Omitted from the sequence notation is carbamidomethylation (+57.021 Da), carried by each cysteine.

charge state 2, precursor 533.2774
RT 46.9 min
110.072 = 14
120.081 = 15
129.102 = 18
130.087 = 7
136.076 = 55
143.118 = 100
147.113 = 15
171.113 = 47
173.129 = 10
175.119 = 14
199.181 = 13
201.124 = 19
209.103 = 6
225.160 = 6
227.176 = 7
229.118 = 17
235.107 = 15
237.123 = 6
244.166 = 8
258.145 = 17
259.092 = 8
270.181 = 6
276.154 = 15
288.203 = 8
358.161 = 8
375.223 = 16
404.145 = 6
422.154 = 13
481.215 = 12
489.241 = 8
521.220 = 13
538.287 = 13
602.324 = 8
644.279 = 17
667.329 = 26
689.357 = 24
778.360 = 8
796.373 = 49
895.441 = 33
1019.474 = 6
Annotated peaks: 147.113 [y1+ +K]; 276.154 [y2+ +E]; 375.223 [y3+ +V]; 538.287 [y4+ +Y]; 667.329 [y5+ +E]; 796.373 [y6+ +E]; 895.441 [y7+ +V]; 171.113 [b2+ +GL]; 270.181 [b3+ +V]; 129.102 [y1-H2O+]; 130.087 [y1-NH3+]; 258.145 [y2-H2O+]; 778.360 [y6-H2O+]; 143.118 [a2+]; 201.124 [int(VE-CO)]; 229.118 [int(VE)]; 259.092 [int(EE)]; 358.161 [int(VEE)]; 404.145 [int(EEY-H2O)]; 422.154 [int(EEY)]; 521.220 [int(VEEY)]; 136.076 [immonium Y]
Match: GLVEEYVEK (firm)
Precursor error: +1.2 ppm
Protein: Mapk-regulated corepressor-interacting protein 1 (MCRIP1, C9JLW8)
Location: 61-69
Protein's organism: Homo sapiens
Order not fixed by the main ion series: G1-L2

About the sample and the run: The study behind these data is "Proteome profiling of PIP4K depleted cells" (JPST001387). Organism(s): Homo sapiens. Conditions of this sample: strain: U2OS; material: cells. Digestion enzyme: trypsin. The measurements were made on Q Exactive.